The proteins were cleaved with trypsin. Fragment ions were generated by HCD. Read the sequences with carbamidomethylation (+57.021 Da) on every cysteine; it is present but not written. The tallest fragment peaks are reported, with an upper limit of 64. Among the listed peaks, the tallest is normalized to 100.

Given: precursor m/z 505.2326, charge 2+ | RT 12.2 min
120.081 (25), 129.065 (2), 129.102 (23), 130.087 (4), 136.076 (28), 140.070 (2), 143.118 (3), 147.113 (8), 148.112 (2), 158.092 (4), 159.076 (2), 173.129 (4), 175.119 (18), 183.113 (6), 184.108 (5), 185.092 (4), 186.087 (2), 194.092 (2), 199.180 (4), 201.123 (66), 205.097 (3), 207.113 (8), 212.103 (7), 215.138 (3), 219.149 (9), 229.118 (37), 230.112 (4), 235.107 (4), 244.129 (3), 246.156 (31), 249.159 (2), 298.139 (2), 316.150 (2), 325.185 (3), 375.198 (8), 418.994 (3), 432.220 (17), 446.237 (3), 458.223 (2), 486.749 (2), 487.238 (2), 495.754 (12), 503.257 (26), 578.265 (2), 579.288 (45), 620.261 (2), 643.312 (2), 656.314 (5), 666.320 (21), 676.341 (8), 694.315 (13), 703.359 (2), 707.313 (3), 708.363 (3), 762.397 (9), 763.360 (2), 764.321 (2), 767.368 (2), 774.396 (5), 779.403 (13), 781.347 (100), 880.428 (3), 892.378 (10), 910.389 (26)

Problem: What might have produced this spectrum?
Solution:
1. VESDFGEAR - 99%

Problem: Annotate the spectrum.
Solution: 120.081 -> immonium F, 158.092 -> y1-NH3, 175.119 -> y1, 201.123 -> a2, 205.097 -> internal FG, 229.118 -> b2, 246.156 -> y2, 298.139 -> b3-H2O, 316.150 -> b3, 375.198 -> y3, 432.220 -> y4, 579.288 -> y5, 694.315 -> y6, 781.347 -> y7, 892.378 -> y8-H2O, 910.389 -> y8

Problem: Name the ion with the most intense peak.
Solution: The peak at m/z 781.347 is the ion y7, which here means the last 7 residues (SDFGEAR), charge 1+.

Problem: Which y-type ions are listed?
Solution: y1, y2, y3, y4, y5, y6, y7 and y8.